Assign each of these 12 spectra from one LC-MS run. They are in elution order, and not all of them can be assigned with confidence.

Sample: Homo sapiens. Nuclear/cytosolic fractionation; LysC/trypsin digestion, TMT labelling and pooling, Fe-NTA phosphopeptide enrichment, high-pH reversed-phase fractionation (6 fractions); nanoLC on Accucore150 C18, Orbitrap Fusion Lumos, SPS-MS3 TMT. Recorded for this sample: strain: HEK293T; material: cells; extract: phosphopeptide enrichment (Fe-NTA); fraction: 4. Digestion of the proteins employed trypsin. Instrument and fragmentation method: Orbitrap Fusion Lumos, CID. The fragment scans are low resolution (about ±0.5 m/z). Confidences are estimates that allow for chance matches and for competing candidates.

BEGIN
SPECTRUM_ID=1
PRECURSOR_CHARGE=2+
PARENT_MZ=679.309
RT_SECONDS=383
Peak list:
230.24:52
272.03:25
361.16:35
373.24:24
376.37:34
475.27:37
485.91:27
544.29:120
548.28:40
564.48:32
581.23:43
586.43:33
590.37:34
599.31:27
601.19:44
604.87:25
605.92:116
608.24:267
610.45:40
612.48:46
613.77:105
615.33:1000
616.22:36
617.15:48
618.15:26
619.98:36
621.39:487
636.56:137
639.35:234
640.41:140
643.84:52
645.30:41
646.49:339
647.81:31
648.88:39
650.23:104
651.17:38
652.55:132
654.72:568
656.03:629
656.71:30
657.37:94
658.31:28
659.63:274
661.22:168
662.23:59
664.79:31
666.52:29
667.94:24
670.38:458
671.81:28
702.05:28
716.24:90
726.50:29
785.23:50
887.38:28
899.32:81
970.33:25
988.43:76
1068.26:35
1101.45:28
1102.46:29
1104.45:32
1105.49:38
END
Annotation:
- 272.03: y2+
- 373.24: y3+
- 615.33: y6+
- 716.24: y7+
- 361.16: b1+
- 475.27: b2+
- 899.32: y9-H3PO4+
- 544.29: b3-H3PO4+
- 645.30: b4-H3PO4+
- 887.38: b7-H3PO4+
- 988.43: b8-H3PO4+
- 670.38: prec-H2O++
- 616.22: y6+ M+1
Top hit: (+229.16)-MNS(+79.97)TGGQTPR
ID confidence: 0.95
Chemical formula: C48[13C]4H90N16[15N]O21PS; Theoretical neutral mass: 1356.6060 Da

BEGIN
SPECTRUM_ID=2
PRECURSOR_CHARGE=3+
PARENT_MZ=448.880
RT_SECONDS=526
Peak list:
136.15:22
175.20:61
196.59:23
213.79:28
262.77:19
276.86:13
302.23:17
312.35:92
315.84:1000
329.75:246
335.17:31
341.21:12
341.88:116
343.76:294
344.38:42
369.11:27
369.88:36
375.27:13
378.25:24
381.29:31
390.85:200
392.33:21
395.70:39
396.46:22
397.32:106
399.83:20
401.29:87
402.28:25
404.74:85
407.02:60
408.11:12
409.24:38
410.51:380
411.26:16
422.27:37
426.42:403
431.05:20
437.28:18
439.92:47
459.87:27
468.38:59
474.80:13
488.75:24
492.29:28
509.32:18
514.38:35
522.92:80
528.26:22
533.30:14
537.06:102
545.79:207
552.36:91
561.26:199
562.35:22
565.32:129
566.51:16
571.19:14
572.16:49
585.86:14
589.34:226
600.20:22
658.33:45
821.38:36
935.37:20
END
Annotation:
- 175.20: y1+
- 312.35: y2+
- 426.42: y3+
- 213.79: y3++
- 589.34: y4+
- 343.76: y5++
- 492.29: b2+
- 378.25: y6-H3PO4++
- 459.87: y7-H3PO4++
- 561.26: b3-H3PO4+
- 658.33: b4-H3PO4+
- 329.75: b4-H3PO4++
- 468.38: b6-H3PO4++
- 537.06: b7-H3PO4++
- 136.15: imm. Y
- 562.35: b3-H3PO4+ M+1
Top hit: (+229.16)-VYS(+79.97)PYNHR
ID confidence: 0.99
Chemical formula: C55[13C]4H87N15[15N]O18P; Theoretical neutral mass: 1343.6226 Da

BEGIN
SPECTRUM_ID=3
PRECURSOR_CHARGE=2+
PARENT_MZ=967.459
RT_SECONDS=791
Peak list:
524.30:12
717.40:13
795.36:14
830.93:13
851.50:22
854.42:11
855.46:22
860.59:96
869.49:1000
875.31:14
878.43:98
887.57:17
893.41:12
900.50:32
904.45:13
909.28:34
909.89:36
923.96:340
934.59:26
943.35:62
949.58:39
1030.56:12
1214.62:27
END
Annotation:
- 717.40: y4+
- 1214.62: y9+
- 893.41: b6-H3PO4+
Top hit: (+229.16)-S(+79.97)RS(+79.97)PSSPELNNK(+229.16)
ID confidence: 0.75
Could also be: (+229.16)-SRS(+79.97)PS(+79.97)SPELNNK(+229.16) (0.10)

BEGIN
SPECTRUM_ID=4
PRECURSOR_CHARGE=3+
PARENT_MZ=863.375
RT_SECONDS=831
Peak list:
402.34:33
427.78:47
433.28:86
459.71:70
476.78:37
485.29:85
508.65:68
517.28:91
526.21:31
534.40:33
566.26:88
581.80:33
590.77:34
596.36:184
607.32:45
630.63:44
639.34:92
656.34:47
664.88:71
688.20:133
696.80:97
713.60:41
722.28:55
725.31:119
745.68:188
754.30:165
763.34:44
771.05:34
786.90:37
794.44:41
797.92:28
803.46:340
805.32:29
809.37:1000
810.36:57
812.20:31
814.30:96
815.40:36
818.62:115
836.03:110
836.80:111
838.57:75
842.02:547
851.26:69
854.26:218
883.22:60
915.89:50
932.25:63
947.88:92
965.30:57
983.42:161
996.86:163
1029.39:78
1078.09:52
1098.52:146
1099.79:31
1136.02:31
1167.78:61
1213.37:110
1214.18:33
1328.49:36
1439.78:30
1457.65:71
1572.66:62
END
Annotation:
- 433.28: y2+
- 596.36: y3+
- 725.31: y4+
- 854.26: y5+
- 427.78: y5++
- 983.42: y6+
- 1098.52: y7+
- 1213.37: y8+
- 607.32: y8++
- 1328.49: y9+
- 664.88: y9++
- 1457.65: y10+
- 1572.66: y11+
- 786.90: y11++
- 508.65: b4++
- 566.26: b5++
- 688.20: b7++
- 745.68: b8++
- 932.25: b11++
- 996.86: b12++
- 402.34: b3-H3PO4++
- 459.71: b4-H3PO4++
- 517.28: b5-H3PO4++
- 581.80: b6-H3PO4++
- 639.34: b7-H3PO4++
- 696.80: b8-H3PO4++
- 754.30: b9-H3PO4++
- 818.62: b10-H3PO4++
- 947.88: b12-H3PO4++
- 1029.39: b13-H3PO4++
- 803.46: b9++ or b3-H3PO4+
- 1214.18: y8+ M+1
Top hit: (+229.16)-K(+229.16)M(+15.99)S(+79.97)DDEDDDEEEYGK(+229.16)
ID confidence: 0.99
Chemical formula: C95[13C]12H166N20[15N]3O46PS; Theoretical neutral mass: 2587.1129 Da

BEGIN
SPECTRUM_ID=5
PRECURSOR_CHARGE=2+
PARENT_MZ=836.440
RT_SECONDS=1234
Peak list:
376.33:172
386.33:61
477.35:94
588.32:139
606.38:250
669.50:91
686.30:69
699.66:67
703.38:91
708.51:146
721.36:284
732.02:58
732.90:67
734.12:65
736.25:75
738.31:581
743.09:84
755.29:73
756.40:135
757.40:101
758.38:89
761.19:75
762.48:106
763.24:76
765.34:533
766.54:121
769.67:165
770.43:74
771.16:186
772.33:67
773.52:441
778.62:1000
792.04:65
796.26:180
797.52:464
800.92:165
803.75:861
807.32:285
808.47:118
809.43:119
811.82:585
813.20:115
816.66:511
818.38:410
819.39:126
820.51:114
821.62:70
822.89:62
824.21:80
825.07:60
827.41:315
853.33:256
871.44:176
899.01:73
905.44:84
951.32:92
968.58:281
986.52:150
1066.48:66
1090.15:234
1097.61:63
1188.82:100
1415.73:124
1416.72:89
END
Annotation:
- 376.33: y1+
- 477.35: y2+
- 606.38: y3+
- 721.36: y4+
- 386.33: b1+
- 669.50: b4+
- 951.32: b6+
- 1066.48: b7+
- 588.32: y3-H2O+
- 703.38: y4-H2O+
- 905.44: y6-H3PO4+
- 1188.82: y9-H3PO4+
- 738.31: b5-H3PO4+
- 853.33: b6-H3PO4+
- 968.58: b7-H3PO4+
- 1097.61: b8-H3PO4+
- 827.41: prec-H2O++
Top hit: (+229.16)-RVALS(+79.97)DDETK(+229.16)
ID confidence: 0.85
Could also be: (+229.16)-RVALSDDET(+79.97)K(+229.16) (0.15)
Chemical formula: C62[13C]8H121N16[15N]2O26P; Theoretical neutral mass: 1670.8646 Da

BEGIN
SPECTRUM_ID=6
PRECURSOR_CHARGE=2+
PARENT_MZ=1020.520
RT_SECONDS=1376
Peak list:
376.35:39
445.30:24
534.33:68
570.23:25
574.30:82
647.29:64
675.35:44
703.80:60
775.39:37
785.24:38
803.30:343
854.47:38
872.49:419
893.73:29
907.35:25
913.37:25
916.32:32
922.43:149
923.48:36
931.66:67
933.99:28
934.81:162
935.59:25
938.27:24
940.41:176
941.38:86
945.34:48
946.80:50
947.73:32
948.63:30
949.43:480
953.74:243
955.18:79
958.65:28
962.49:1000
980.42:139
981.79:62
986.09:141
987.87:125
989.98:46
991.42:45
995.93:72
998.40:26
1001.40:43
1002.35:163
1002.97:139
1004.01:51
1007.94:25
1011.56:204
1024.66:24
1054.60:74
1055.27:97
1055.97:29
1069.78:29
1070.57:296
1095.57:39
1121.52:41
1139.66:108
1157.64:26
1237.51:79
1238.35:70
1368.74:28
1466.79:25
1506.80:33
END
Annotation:
- 376.35: y1+
- 534.33: y3+
- 872.49: y6+
- 1466.79: y11+
- 445.30: b2+
- 574.30: b3+
- 675.35: b4+
- 803.30: b5+
- 1001.40: b7+
- 1506.80: b11+
- 854.47: y6-H2O+
- 1139.66: y9-H3PO4+
- 1368.74: y11-H3PO4+
- 1070.57: b8-H3PO4+
- 1011.56: prec-H2O++
Top hit: (+229.16)-NTETQPTS(+79.97)PQLGTK(+229.16)
ID confidence: 0.98
Chemical formula: C78[13C]8H145N20[15N]2O32P; Theoretical neutral mass: 2039.0342 Da

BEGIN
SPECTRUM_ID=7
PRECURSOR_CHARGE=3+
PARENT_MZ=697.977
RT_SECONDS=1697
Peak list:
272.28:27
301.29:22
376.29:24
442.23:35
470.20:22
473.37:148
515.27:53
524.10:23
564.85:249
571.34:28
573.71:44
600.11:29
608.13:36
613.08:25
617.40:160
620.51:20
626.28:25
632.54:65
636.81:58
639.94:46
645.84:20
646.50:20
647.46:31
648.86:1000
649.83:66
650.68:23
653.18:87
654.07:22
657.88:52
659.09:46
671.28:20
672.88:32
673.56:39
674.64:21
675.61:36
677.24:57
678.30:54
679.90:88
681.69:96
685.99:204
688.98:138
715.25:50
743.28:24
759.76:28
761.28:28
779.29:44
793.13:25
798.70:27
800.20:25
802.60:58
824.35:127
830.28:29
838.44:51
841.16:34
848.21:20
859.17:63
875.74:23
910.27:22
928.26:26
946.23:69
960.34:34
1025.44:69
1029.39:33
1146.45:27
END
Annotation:
- 470.20: y4+
- 715.25: y7+
- 859.17: y9+
- 946.23: y10+
- 613.08: b3+
- 960.34: b6+
- 1146.45: b8+
- 617.40: b9++
- 688.98: b11++
- 848.21: y10-H3PO4+
- 779.29: b5-H2O+
- 1029.39: b7-H2O+
- 910.27: b17-H3PO4++
- 473.37: y10++ or y5-H3PO4+
Top hit: (+229.16)-GYYSPYSVSGSGSTAGS(+79.97)R
ID confidence: 0.80
Could also be: (+229.16)-GYYSPYSVSGSGS(+79.97)TAGSR (0.10); (+229.16)-GYYSPYSVSGSGST(+79.97)AGSR (0.10)

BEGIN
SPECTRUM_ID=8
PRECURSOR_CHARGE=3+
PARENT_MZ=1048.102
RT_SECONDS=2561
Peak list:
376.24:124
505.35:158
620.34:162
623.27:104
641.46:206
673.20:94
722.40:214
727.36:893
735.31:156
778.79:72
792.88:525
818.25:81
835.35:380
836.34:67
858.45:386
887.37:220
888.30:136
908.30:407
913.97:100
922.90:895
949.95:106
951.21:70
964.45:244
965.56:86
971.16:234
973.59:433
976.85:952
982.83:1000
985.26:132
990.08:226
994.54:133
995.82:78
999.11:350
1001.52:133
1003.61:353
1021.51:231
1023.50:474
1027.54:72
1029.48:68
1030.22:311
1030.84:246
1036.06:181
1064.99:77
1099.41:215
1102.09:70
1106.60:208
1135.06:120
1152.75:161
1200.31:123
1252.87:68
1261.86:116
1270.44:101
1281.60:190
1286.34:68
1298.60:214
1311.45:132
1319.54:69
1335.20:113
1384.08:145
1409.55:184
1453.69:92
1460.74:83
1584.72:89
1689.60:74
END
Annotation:
- 376.24: y1+
- 505.35: y2+
- 620.34: y3+
- 735.31: y4+
- 1298.60: y8+
- 1689.60: y11+
- 995.82: y14++
- 623.27: b3+
- 722.40: b4+
- 835.35: b5+
- 1023.50: b7+
- 1152.75: b8+
- 1281.60: b9+
- 641.46: b9++
- 1453.69: b11+
- 727.36: b11++
- 1584.72: b12+
- 792.88: b12++
- 858.45: b13++
- 922.90: b14++
- 973.59: b15++
- 1030.22: b16++
- 1261.86: b19++
- 1319.54: b20++
- 985.26: y6-H3PO4+
- 1099.41: y7-H3PO4+
- 1409.55: y9-H2O+
- 1460.74: y10-H3PO4+
- 1102.09: y16-H2O++
- 913.97: b14-H2O++
- 964.45: b15-H2O++
- 1021.51: b16-H2O++
- 1064.99: b17-H3PO4++
- 1252.87: b19-H2O++
- 1270.44: b20-H3PO4++
- 1335.20: b21-H3PO4++
- 818.25: y5-H3PO4+ or b5-NH3+
- 1384.08: b21++ or y21-H2O++
Top hit: (+229.16)-QQHVISTEEGDMMETNS(+79.97)T(+79.97)DDEK(+229.16)
ID confidence: 0.45
Could also be: (+229.16)-QQHVISTEEGDMMET(+79.97)NS(+79.97)TDDEK(+229.16) (0.35); (+229.16)-QQHVISTEEGDMMET(+79.97)NST(+79.97)DDEK(+229.16) (0.20)

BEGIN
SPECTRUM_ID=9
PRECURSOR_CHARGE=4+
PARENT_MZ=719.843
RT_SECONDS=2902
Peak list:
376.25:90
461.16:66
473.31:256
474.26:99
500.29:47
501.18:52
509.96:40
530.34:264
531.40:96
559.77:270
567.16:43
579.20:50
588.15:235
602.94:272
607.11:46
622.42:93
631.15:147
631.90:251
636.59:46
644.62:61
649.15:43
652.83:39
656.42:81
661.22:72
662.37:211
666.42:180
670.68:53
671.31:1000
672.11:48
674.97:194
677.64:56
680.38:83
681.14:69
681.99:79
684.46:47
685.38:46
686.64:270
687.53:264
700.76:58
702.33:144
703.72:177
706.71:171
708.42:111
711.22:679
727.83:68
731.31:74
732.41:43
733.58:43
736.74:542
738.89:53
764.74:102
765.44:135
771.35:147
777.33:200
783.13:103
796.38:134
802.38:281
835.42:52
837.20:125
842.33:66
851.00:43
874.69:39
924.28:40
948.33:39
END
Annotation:
- 376.25: y1+
- 473.31: y2+
- 530.34: y3+
- 736.74: y12++
- 764.74: y13++
- 837.20: y15++
- 731.31: b4+
- 531.40: y3+ M+1
- 732.41: b4+ M+1
Top hit: (+229.16)-DEEQSEADAGSGPPT(+79.97)PGPTTLGPK(+229.16)
ID confidence: 0.55
Could also be: (+229.16)-DEEQSEADAGSGPPTPGPTT(+79.97)LGPK(+229.16) (0.20); (+229.16)-DEEQSEADAGSGPPTPGPT(+79.97)TLGPK(+229.16) (0.10)

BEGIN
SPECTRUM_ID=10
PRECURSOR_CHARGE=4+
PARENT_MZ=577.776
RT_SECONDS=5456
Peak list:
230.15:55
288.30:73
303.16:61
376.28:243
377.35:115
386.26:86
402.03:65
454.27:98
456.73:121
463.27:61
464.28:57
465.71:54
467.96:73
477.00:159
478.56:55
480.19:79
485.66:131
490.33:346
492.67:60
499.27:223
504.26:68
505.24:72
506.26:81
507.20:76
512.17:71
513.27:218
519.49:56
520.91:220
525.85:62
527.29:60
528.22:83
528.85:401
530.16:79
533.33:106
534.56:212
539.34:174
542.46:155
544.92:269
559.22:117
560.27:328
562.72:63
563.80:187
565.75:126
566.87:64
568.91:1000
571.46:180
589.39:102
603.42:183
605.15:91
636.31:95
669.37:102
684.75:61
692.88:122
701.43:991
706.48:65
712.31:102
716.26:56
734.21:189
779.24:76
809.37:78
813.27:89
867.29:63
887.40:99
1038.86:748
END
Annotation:
- 376.28: y1+
- 490.33: y2+
- 589.39: y3+
- 603.42: y8++
- 701.43: y10++
- 303.16: b2+
- 402.03: b3+
- 568.91: b4+
- 779.24: b6+
- 571.46: y3-H2O+
- 809.37: b7-H3PO4+
- 560.27: b10-H3PO4++
Top hit: (+42.01)-MEVS(+79.97)PLQPVNENMQVNK(+229.16)
ID confidence: 0.99
Chemical formula: C92[13C]4H160N24[15N]O34PS2; Theoretical neutral mass: 2307.0843 Da

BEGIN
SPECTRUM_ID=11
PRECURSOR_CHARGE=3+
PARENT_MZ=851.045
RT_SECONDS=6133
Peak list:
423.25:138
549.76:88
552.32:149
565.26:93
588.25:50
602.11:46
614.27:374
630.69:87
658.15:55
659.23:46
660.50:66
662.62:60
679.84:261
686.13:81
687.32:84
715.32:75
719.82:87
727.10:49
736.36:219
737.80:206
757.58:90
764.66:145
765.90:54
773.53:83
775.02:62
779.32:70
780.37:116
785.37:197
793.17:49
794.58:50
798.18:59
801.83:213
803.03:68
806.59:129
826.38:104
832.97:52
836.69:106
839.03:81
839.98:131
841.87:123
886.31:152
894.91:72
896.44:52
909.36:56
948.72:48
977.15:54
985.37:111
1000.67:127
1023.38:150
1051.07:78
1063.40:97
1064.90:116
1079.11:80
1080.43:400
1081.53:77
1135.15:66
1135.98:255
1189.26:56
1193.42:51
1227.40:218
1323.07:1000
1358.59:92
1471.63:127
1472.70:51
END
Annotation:
- 423.25: y3+
- 552.32: y4+
- 780.37: y6+
- 909.36: y7+
- 1023.38: y8+
- 1080.43: y9+
- 1193.42: y10+
- 841.87: y14++
- 686.13: b4+
- 985.37: b7+
- 549.76: b8++
- 1227.40: b9+
- 614.27: b9++
- 1358.59: b10+
- 679.84: b10++
- 1471.63: b11+
- 736.36: b11++
- 886.31: b14++
- 1000.67: b16++
- 1064.90: b17++
- 1063.40: y9-NH3+
- 775.02: y13-H2O++
- 630.69: b10-H3PO4++
- 687.32: b11-H3PO4++
- 894.91: b15-H3PO4++
- 1081.53: y9+ M+1
- 1472.70: b11+ M+1
Top hit: (+229.16)-SMS(+79.97)APSDLEMIGNEDLEFTR
ID confidence: 0.50
Could also be: (+229.16)-S(+79.97)MSAPSDLEMIGNEDLEFTR (0.35); (+229.16)-SMSAPS(+79.97)DLEMIGNEDLEFTR (0.15)

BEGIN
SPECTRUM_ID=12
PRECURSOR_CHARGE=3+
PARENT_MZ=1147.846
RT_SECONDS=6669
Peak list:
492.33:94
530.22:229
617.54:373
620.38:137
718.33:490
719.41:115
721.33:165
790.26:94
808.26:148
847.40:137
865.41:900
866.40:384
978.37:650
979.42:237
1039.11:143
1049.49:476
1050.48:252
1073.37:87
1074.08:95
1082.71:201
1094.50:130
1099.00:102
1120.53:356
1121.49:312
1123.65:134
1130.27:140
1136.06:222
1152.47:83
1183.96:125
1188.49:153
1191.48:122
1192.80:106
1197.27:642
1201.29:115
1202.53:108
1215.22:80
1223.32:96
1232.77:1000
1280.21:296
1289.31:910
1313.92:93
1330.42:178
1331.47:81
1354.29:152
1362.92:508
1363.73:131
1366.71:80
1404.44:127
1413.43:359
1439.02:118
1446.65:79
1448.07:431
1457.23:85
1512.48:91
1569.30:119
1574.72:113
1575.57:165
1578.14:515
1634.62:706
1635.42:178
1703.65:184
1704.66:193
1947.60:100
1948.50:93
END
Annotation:
- 530.22: y4+
- 718.33: y6+
- 865.41: y7+
- 978.37: y8+
- 1049.49: y9+
- 1120.53: y10+
- 1191.48: y11+
- 492.33: b2+
- 620.38: b3+
- 721.33: b4+
- 1330.42: b9+
- 1703.65: b12+
- 1947.60: b14+
- 1039.11: b15++
- 1082.71: b16++
- 1197.27: b19++
- 1232.77: b20++
- 1289.31: b21++
- 1362.92: b22++
- 1413.43: b23++
- 1578.14: b26++
- 1634.62: b27++
- 847.40: y7-H2O+
- 790.26: b5-H3PO4+
- 1073.37: b16-H2O++
- 1152.47: b18-H2O++
- 1183.96: b20-H3PO4++
- 1223.32: b20-H2O++
- 1280.21: b21-H2O++
- 719.41: y6+ M+1
- 866.40: y7+ M+1
- 979.42: y8+ M+1
- 1050.48: y9+ M+1
- 1121.49: y10+ M+1
- 1331.47: b9+ M+1
- 1704.66: b12+ M+1
- 1948.50: b14+ M+1
Top hit: (+229.16)-VYQTS(+79.97)PTDEDEEDEESSAAALFTSELLR
ID confidence: 0.50
Could also be: (+229.16)-VYQTSPT(+79.97)DEDEEDEESSAAALFTSELLR (0.20); (+229.16)-VYQTSPTDEDEEDEES(+79.97)SAAALFTSELLR (0.15); (+229.16)-VYQTSPTDEDEEDEESS(+79.97)AAALFTSELLR (0.10)